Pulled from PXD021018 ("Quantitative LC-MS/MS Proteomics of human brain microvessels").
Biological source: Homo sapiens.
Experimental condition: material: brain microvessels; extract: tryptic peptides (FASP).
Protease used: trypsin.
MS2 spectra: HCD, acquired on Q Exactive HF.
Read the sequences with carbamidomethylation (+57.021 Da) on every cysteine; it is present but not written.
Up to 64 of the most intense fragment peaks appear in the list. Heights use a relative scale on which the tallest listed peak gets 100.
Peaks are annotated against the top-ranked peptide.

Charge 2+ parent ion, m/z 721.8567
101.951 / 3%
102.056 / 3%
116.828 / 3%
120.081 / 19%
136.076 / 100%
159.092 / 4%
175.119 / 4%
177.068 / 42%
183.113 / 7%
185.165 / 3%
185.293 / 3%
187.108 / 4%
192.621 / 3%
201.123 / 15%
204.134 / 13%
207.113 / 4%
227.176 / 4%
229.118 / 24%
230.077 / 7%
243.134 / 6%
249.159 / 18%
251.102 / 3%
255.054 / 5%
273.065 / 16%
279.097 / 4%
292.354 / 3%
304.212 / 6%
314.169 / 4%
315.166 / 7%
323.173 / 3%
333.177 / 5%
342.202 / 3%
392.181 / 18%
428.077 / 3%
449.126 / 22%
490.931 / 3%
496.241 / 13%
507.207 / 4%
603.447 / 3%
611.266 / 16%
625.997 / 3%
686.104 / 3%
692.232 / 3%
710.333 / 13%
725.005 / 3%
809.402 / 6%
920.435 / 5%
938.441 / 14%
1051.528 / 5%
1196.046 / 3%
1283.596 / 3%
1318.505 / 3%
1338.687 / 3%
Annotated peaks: y2 +GK (204.134), y3 +E (333.177), y4 +Y (496.241), y5 +D (611.266), y6 +V (710.333), y7 +V (809.402), y8 +E (938.441), y9 +I (1051.528), b2 +LD (229.118), b3 +Y (392.181), y2-NH3 (187.108), y3-H2O (315.166), y8-H2O (920.435), a2 (201.123), IE internal (243.134), DY-CO internal (251.102), DY internal (279.097), VVD internal (314.169), IEV internal (342.202), VDYE internal (507.207), immonium E (102.056), immonium Y (136.076)
Best hit: LDYIEVVDYEGK
Est. probability: 99%
Chemical formula: C66H99N13O23; Monoisotopic mass: 1441.6977 Da; Error: +0.8 ppm; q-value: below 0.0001; Source protein: Prolow-density lipoprotein receptor-related protein 1 (LRP1, Q07954); Residues: 388-399; Protein's organism: Homo sapiens; Observed mass: 1441.699 Da